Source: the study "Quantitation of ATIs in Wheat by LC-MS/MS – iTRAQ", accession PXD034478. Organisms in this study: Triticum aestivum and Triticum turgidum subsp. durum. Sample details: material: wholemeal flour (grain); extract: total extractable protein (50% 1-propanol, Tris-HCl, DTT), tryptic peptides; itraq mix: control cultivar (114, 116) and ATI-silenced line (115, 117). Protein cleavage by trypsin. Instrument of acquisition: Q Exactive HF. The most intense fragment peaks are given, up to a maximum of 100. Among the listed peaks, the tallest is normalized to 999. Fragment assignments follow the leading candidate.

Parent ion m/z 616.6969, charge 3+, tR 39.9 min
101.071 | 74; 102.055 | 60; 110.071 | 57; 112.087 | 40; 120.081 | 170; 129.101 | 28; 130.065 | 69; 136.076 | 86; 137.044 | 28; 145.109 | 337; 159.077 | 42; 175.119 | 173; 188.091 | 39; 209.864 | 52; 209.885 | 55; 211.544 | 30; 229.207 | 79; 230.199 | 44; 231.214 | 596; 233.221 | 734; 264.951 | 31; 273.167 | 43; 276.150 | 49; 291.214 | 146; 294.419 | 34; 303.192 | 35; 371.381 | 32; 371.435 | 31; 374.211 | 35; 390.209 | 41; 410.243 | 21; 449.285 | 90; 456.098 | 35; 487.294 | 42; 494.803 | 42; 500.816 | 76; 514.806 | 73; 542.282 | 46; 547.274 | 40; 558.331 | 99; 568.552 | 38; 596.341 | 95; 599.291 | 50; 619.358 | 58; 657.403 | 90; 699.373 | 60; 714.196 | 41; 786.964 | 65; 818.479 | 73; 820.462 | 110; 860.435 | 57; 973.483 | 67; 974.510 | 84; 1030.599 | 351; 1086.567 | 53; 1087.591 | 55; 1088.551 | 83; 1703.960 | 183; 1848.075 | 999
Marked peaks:
imm Q: 101.071
imm R-NH3: 112.087
imm Y: 136.076
intact tag: 145.109
y1+: 175.119
b1+: 276.150
y3+: 374.211
y4+: 487.294
b7++: 514.806
y5+: 558.331
b8++: 596.341
y6+: 657.403
y13++: 786.964
b5+: 818.479
y7+: 820.462
y9+: 1030.599
p+: 1848.075
Top candidate: (itraq4)-MVGNK(itraq4)PLYVALAQR
Posterior probability: 0.99
Calculated mass: 1847.0695 Da
Mass error: -0.3 ppm
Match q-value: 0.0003
Measured neutral mass: 1847.069 Da